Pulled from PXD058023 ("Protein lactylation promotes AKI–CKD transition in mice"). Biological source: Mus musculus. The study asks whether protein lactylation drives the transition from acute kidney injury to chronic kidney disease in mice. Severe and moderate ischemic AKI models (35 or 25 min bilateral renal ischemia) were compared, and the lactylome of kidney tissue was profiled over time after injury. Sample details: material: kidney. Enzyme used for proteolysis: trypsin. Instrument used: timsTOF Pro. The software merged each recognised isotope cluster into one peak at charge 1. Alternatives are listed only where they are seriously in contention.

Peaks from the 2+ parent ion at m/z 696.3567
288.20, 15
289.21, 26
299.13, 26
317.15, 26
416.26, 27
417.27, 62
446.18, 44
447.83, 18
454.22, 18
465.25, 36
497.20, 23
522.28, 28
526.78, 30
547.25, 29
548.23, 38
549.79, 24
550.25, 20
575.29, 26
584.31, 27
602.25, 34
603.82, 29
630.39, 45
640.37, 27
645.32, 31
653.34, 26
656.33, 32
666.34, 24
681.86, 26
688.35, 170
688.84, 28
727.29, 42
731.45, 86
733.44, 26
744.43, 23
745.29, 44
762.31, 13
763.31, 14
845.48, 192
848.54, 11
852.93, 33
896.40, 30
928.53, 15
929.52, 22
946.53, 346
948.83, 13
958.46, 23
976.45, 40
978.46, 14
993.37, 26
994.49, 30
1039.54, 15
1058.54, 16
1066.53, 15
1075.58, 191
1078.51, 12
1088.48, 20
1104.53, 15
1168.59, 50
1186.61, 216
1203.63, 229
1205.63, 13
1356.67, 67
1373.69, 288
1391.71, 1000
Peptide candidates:
#1 STQETNTK[hydroxyisobutyryl]QLR - 90%
Formula: C56H98N18O23 | Precursor mass error: -4.6 ppm | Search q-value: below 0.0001 | Source protein: Nucleolysin TIAR (Tial1, P70318) | Neutral mass: 1390.699 Da
Peak labels: 1391.71 is parent, 946.53 is y7, 1203.63 is y9, 1186.61 is y9-NH3, 845.48 is y6, 1075.58 is y8, 731.45 is y5, 630.39 is y4, 446.18 is b4, 745.29 is b7-NH3, 976.45 is b8, 465.25 is y7-NH3 2+, 416.26 is y3, 317.15 is b3, 299.13 is b3-H2O, 958.46 is b8-H2O, 1058.54 is y8-NH3, 928.53 is y7-H2O, 1104.53 is b9, 762.31 is b7